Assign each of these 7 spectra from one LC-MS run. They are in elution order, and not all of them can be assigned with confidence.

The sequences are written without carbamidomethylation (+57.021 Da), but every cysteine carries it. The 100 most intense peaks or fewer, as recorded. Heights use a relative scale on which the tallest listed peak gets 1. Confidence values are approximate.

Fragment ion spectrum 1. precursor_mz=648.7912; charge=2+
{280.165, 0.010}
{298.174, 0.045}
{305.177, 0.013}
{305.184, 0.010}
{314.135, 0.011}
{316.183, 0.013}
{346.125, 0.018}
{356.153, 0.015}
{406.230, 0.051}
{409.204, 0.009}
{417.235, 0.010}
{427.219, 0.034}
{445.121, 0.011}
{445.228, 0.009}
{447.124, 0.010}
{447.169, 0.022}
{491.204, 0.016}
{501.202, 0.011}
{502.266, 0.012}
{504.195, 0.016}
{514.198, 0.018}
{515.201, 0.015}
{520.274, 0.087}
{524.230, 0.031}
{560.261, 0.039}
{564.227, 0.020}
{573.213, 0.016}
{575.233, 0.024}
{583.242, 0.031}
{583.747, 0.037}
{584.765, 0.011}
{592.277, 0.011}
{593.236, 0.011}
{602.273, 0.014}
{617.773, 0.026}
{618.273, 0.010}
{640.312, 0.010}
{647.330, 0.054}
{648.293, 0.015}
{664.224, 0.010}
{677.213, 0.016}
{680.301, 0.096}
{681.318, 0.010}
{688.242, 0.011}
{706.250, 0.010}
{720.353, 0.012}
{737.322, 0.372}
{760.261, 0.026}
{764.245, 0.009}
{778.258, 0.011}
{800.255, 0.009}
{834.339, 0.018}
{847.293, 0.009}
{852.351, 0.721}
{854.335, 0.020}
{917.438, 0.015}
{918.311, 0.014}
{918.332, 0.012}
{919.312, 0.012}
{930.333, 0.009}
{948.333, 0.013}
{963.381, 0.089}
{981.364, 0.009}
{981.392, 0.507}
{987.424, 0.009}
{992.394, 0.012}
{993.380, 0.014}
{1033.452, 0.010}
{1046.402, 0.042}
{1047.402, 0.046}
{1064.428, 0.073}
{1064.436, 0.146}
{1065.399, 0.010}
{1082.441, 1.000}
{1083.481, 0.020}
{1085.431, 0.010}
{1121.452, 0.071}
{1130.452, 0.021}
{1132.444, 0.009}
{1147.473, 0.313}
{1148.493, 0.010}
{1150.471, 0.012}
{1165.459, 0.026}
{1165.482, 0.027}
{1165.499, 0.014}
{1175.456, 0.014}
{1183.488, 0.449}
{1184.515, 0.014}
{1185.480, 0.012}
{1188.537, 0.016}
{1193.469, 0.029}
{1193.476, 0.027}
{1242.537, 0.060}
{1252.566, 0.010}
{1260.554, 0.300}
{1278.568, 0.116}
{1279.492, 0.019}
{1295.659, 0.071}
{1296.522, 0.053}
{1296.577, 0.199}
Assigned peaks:
m/z 1082.441: y10
m/z 852.351: y8
m/z 981.392: y9
m/z 1183.488: y11
m/z 737.322: y7
m/z 1296.577: precursor
m/z 680.301: y6
m/z 963.381: y9-H2O
m/z 520.274: y5
m/z 1064.428: y10-H2O
m/z 406.230: y4
m/z 298.174: b3-H2O
m/z 560.261: b5
m/z 583.747: y11-H2O^2+ M+1
m/z 427.219: b4-H2O
m/z 583.242: y11-H2O^2+
m/z 1165.482: y11-H2O
m/z 447.169: internal-TTED
m/z 834.339: y8-H2O
m/z 346.125: internal-TED
m/z 491.204: y9^2+
m/z 316.183: b3
m/z 992.394: b9
m/z 502.266: y5-H2O
m/z 1150.471: b11
m/z 305.184: y3
m/z 1065.399: y10-NH3
m/z 417.235: a4
m/z 445.228: b4
m/z 1132.444: b11-H2O
First choice: ITTEDGCNTSAK
Estimated probability: 0.99
Could also be: none close
Matched intensity: 65%
Cleavages seen: 10 of 11

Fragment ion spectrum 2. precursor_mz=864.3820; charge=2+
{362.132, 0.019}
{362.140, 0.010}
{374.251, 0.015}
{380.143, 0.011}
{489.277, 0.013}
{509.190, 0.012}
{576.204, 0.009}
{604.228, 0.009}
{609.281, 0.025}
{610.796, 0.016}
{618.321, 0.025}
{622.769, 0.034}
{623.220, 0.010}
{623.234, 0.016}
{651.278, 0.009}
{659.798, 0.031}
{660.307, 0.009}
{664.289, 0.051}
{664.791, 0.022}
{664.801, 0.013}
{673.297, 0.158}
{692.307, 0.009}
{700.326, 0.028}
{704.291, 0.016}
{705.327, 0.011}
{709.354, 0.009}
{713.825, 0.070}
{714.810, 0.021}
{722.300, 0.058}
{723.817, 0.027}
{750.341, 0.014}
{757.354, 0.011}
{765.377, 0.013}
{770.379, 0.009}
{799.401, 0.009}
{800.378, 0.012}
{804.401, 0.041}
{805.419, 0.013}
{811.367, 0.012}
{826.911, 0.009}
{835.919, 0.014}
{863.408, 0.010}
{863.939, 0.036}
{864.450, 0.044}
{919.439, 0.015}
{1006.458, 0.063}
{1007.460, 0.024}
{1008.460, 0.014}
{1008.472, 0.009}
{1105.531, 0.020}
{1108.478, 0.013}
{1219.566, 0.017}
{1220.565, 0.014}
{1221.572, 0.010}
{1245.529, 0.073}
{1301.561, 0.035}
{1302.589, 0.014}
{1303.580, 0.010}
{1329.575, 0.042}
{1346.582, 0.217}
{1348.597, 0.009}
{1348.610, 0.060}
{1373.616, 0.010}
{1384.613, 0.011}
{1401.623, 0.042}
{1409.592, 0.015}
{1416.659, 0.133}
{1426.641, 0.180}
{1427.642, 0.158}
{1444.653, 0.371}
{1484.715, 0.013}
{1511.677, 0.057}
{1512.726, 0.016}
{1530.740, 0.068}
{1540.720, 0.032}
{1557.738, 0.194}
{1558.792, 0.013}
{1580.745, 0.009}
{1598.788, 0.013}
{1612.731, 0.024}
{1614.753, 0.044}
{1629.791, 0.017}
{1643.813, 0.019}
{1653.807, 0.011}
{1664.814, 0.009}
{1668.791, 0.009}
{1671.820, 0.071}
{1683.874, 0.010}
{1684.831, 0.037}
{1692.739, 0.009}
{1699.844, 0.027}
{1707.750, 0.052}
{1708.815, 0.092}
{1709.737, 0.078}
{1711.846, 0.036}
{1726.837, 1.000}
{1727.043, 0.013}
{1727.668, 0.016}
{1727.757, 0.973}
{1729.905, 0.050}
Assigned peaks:
m/z 1727.757: precursor
m/z 1006.458: y8
m/z 1348.610: y11
m/z 722.300: b6
m/z 1511.677: y12
m/z 804.401: y6
m/z 618.321: y5
m/z 1612.731: y13
m/z 1007.460: y8 M+1
m/z 1105.531: y9
m/z 362.132: b3-H2O
m/z 1219.566: y10
m/z 623.234: b5
m/z 704.291: b6-H2O
m/z 374.251: y3
m/z 919.439: y7
m/z 1220.565: y10 M+1
m/z 1008.460: y8 M+2
m/z 489.277: y4
m/z 509.190: b4
m/z 380.143: b3
m/z 1221.572: y10 M+2
m/z 1008.472: y8 M+2
First choice: DTYENVSDWEDKAR
Estimated probability: 0.90
Could also be: none close
Matched intensity: 27%
Cleavages seen: 11 of 13
Organism: Chryseobacterium nematophagum

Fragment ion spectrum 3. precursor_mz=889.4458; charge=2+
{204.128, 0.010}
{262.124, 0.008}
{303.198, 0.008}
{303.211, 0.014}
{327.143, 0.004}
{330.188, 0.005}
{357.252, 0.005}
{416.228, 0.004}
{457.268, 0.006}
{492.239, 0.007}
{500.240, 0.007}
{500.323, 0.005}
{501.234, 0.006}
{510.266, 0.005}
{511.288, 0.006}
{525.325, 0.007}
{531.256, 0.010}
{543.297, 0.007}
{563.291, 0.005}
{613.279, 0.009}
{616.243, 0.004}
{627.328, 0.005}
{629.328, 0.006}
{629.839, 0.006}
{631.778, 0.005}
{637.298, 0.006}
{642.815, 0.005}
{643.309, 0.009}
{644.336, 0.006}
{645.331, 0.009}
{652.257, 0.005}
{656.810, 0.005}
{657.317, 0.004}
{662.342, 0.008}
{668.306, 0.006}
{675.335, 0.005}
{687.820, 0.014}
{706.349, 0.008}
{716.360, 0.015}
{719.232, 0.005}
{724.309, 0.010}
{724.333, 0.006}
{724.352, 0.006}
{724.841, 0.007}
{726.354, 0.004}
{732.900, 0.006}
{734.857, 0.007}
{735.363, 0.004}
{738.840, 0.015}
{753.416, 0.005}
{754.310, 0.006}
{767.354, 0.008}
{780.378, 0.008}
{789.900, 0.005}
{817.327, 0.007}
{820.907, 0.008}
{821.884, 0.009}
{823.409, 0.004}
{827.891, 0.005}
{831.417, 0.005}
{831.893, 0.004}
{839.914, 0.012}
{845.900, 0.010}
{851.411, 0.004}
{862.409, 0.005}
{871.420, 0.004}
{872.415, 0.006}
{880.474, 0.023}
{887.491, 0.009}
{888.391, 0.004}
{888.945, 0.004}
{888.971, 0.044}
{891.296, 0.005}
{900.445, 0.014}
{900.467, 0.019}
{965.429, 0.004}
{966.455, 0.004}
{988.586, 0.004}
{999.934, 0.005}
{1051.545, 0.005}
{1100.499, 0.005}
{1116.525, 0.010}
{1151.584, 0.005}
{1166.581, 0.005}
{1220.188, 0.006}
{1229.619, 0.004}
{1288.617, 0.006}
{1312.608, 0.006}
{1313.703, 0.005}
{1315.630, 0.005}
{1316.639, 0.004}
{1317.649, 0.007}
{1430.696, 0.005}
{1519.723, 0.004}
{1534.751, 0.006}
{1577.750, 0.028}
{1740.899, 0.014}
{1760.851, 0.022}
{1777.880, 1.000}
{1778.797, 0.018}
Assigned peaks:
m/z 1777.880: precursor
m/z 1577.750: y13
m/z 900.467: y7
m/z 839.914: y14^2+
m/z 531.256: b5-H2O
m/z 1116.525: y9
m/z 645.331: b6-NH3
m/z 780.378: y13-H2O^2+
m/z 303.198: y3
m/z 662.342: b6
m/z 644.336: b6-H2O
m/z 629.328: y5
m/z 1312.608: b11
m/z 656.810: b11^2+
m/z 1430.696: y12
m/z 330.188: b3-H2O
m/z 657.317: b11^2+ M+1
m/z 726.354: y6-H2O
m/z 1229.619: y10
First choice: VTFNSITDRDYYVGK
Estimated probability: 0.60
Could also be: none of these (confidence 0.40)

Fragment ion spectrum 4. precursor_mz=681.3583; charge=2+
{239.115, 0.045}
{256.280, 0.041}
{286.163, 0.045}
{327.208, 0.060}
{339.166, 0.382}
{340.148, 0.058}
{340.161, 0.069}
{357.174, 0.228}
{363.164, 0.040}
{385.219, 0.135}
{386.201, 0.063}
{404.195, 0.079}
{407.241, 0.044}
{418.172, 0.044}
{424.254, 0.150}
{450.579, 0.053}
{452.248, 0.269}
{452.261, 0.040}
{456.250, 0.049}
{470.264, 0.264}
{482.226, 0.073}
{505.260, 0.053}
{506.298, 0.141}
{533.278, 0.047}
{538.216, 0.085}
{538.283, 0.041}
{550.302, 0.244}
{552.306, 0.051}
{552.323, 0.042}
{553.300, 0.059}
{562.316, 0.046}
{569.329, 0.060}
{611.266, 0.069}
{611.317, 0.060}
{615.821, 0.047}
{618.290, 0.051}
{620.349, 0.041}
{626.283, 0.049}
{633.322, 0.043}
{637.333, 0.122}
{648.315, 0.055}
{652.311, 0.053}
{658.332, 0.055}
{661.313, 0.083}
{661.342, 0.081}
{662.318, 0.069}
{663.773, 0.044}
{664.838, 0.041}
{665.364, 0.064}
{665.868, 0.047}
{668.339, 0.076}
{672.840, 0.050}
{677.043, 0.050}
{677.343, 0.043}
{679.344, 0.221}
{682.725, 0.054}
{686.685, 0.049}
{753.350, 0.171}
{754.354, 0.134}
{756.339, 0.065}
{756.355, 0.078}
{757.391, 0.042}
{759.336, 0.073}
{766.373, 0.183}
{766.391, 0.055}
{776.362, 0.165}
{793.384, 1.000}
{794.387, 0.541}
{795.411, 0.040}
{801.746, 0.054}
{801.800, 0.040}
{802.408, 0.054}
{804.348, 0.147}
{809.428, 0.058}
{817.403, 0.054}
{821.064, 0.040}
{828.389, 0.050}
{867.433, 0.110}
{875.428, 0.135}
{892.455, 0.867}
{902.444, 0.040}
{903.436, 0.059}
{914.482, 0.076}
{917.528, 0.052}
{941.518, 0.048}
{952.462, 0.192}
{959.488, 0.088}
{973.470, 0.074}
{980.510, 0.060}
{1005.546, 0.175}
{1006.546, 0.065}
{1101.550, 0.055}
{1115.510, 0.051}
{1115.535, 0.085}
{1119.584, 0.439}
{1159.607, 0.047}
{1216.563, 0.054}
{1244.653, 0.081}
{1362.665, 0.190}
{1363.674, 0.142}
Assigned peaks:
m/z 793.384: y6
m/z 892.455: y7
m/z 794.387: y6 M+1
m/z 1119.584: y9
m/z 339.166: b3-H2O
m/z 452.248: b4-H2O
m/z 470.264: b4
m/z 550.302: y4
m/z 357.174: b3
m/z 679.344: y5
m/z 1005.546: y8
m/z 776.362: y6-NH3
m/z 875.428: y7-NH3
m/z 385.219: y3-H2O
m/z 959.488: b8
m/z 661.342: y5-H2O
m/z 404.195: internal-FQQ
m/z 1006.546: y8 M+1
m/z 665.364: b6-H2O
m/z 386.201: y3-NH3
m/z 569.329: b5
m/z 340.148: b3-NH3
m/z 552.306: b5-NH3
m/z 672.840: precursor-NH3^2+
m/z 456.250: internal-LVNE
m/z 533.278: y4-NH3
First choice: EINLVNEFQQK
Estimated probability: 0.99
Could also be: none close
Matched intensity: 53%
Cleavages seen: 7 of 10

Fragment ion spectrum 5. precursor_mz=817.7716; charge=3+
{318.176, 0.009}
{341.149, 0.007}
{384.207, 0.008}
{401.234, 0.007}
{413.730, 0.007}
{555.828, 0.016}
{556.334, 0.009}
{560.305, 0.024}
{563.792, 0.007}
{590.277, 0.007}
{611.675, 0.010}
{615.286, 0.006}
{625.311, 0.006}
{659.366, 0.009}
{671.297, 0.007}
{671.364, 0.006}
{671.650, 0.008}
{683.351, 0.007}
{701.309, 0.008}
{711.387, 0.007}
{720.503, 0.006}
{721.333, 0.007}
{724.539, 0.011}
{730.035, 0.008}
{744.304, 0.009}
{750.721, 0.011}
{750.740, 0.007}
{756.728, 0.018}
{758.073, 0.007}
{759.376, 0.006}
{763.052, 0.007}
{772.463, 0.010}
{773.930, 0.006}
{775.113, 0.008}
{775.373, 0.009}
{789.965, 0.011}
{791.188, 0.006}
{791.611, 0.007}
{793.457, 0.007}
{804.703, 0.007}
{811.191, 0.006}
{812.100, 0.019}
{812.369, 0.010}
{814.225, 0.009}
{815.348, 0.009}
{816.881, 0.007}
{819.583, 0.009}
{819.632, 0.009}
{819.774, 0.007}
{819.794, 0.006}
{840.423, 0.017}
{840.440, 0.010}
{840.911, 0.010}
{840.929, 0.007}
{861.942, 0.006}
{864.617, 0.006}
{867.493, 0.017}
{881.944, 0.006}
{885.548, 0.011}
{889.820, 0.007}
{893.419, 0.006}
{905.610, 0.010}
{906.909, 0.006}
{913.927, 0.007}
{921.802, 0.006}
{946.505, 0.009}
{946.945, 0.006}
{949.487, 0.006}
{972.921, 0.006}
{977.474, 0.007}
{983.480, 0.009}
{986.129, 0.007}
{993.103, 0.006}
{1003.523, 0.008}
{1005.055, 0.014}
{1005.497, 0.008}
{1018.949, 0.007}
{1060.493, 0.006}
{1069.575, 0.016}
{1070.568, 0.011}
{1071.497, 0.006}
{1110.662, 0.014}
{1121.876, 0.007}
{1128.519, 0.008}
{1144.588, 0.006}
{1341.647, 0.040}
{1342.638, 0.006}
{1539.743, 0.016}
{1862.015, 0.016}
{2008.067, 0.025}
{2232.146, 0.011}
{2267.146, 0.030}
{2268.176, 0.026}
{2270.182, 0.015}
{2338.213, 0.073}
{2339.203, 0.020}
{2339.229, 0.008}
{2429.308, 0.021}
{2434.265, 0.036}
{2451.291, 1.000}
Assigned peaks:
m/z 2451.291: precursor
m/z 2338.213: y20
m/z 1341.647: b11
m/z 2267.146: y19
m/z 560.305: y5
m/z 2339.203: y20 M+1
m/z 812.100: precursor-NH3^3+
m/z 840.423: b14^2+
m/z 555.828: y10^2+
m/z 1862.015: y16
m/z 1069.575: y18^2+
m/z 1005.055: y17^2+
m/z 1110.662: y10
m/z 885.548: y8
m/z 772.463: y7
m/z 318.176: y3
m/z 556.334: y10^2+ M+1
m/z 659.366: y6
m/z 946.505: b16^2+
m/z 775.373: b13-NH3^2+
m/z 2339.229: y20 M+1
m/z 701.309: b6-H2O
m/z 840.929: b14^2+ M+1
m/z 590.277: b5
m/z 1144.588: b20-NH3^2+
First choice: IAEEFEIRHESPQLLVLENGK
Estimated probability: 0.90
Could also be: none close
Matched intensity: 67%
Cleavages seen: 11 of 20
Organism: Chryseobacterium nematophagum

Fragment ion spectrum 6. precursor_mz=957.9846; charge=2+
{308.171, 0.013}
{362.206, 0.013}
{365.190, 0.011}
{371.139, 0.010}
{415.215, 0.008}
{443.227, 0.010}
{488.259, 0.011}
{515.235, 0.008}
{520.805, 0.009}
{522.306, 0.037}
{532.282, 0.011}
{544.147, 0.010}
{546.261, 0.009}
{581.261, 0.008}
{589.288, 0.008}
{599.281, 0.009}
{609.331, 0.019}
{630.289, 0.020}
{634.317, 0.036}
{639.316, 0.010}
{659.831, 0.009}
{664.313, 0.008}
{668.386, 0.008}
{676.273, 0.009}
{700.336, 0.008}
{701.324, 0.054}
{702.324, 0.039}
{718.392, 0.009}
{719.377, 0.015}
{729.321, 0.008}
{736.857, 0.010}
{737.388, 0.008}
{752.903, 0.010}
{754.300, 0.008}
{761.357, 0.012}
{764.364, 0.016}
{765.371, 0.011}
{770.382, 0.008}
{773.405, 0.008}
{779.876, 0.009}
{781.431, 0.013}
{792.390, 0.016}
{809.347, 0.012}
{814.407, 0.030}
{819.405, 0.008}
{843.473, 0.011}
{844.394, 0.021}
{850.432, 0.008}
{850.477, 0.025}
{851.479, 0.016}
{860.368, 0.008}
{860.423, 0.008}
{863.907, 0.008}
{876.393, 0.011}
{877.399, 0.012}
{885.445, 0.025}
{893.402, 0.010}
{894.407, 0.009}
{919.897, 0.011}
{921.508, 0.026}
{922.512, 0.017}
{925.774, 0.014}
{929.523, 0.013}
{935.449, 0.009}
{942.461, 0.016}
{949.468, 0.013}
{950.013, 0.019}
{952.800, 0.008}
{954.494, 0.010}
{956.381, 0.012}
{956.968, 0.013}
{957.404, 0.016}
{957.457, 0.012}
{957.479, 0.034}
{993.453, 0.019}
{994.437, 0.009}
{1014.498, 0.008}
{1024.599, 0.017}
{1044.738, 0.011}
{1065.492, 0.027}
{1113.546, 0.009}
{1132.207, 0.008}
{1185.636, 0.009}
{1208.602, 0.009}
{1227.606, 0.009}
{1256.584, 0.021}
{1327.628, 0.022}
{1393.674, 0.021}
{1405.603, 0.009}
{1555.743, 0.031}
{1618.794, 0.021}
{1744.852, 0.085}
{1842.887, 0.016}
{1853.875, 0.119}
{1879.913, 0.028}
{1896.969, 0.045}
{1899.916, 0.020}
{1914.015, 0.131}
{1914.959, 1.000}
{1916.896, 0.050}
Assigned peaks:
m/z 1914.959: precursor
m/z 1744.852: y15
m/z 522.306: b5
m/z 1065.492: y9
m/z 921.508: b9
m/z 850.477: b8
m/z 1393.674: y12
m/z 609.331: b6
m/z 922.512: b9 M+1
m/z 764.364: y6
m/z 851.479: b8 M+1
m/z 719.377: b7-H2O
m/z 308.171: b3
m/z 949.468: precursor-NH3^2+
m/z 877.399: y7-NH3 M+1
m/z 876.393: y7-NH3
m/z 765.371: y6 M+1
m/z 893.402: y7
m/z 994.437: y8
m/z 894.407: y7 M+1
m/z 737.388: b7
First choice: GIHTLSQLATEEMEISR
Estimated probability: 0.90
Could also be: none close
Matched intensity: 50%
Cleavages seen: 9 of 16

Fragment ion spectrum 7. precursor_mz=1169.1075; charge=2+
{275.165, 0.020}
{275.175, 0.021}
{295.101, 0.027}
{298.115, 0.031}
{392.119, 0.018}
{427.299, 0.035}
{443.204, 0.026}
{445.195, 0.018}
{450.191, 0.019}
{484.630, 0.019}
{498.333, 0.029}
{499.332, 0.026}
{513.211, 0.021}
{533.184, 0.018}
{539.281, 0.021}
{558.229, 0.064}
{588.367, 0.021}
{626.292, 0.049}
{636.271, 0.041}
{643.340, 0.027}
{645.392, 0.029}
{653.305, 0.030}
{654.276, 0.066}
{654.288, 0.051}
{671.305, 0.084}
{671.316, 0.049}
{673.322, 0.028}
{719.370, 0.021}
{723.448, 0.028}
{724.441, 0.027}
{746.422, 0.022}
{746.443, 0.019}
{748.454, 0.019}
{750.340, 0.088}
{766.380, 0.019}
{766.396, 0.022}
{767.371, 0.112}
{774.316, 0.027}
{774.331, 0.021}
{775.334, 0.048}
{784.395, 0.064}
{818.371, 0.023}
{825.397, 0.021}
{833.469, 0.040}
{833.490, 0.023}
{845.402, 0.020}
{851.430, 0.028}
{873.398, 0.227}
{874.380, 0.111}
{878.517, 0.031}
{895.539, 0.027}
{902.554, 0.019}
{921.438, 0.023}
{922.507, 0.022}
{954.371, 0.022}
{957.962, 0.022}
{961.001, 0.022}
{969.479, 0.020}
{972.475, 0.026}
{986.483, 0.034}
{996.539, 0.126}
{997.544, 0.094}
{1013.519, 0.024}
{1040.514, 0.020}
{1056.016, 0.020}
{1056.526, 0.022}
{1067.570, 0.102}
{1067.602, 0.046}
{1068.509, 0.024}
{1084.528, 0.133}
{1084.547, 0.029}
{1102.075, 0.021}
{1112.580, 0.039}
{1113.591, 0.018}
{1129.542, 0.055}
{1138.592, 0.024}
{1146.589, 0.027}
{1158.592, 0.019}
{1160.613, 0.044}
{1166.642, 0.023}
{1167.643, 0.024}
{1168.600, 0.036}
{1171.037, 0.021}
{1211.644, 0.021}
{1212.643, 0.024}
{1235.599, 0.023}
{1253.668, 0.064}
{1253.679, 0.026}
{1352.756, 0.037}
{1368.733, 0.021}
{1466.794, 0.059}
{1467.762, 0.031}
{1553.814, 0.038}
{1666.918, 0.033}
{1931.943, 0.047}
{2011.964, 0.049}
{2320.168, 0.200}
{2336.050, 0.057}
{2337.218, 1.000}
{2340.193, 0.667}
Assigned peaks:
m/z 2337.218: precursor
m/z 996.539: y9
m/z 767.371: b7-NH3
m/z 1067.570: y10
m/z 997.544: y9 M+1
m/z 671.305: b6
m/z 558.229: b5
m/z 784.395: b7
m/z 1253.668: y12
m/z 1466.794: y14
m/z 654.288: b6-NH3
m/z 1931.943: b19-H2O
m/z 1160.613: precursor-NH3^2+
m/z 833.469: y8
m/z 1553.814: y15
m/z 1352.756: y13
m/z 1666.918: y16
m/z 298.115: b3-H2O
m/z 653.305: b6-H2O
m/z 645.392: y6
m/z 1084.547: b10
m/z 1167.643: y11 M+1
m/z 1166.642: y11
m/z 275.175: y2
m/z 588.367: y5
m/z 746.443: y7
m/z 766.380: b7-H2O
First choice: NNSQNLISNVSVAYSTGSILQK
Estimated probability: 0.99
Could also be: none close
Matched intensity: 41%
Cleavages seen: 14 of 21
Organism: Chryseobacterium nematophagum

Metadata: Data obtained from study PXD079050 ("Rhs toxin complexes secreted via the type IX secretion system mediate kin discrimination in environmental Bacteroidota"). Species of origin: Chryseobacterium nematophagum. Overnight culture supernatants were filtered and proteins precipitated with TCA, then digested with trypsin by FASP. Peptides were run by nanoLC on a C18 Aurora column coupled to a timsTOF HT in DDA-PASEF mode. Recorded for this sample: material: culture supernatant (secreted proteins); genotype: wild type; time: overnight culture; extract: TCA precipitation. Proteolytic enzyme: trypsin. Spectra were acquired on timsTOF HT.